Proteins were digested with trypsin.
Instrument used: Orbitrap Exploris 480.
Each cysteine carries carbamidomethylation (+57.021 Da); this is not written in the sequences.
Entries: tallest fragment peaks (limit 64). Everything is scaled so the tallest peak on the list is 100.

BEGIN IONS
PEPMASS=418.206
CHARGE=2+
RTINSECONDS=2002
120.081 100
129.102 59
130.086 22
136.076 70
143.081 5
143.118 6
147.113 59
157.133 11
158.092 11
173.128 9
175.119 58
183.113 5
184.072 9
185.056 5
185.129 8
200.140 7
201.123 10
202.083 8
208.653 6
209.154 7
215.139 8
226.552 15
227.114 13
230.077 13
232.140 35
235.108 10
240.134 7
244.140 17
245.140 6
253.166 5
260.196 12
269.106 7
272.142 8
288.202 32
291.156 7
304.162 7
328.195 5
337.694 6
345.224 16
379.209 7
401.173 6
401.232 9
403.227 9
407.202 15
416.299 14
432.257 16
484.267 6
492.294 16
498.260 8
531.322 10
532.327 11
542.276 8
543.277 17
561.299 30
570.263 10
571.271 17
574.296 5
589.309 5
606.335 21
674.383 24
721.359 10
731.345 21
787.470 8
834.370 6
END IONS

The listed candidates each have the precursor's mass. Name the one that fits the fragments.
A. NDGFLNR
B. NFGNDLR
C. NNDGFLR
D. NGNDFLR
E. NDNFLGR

Answer: E
Ion types: b and y; matched: 4 for A, 5 for B, 5 for C, 3 for D and 7 for E.

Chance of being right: 99%
Explained peaks: 175.119 = y1; 232.140 = y2; 345.224 = y3; 492.294 = y4; 606.335 = y5; 721.359 = y6; 230.077 = b2; 158.092 = y1-NH3; 328.195 = y3-NH3; 589.309 = y5-NH3; 202.083 = a2; 120.081 = F immonium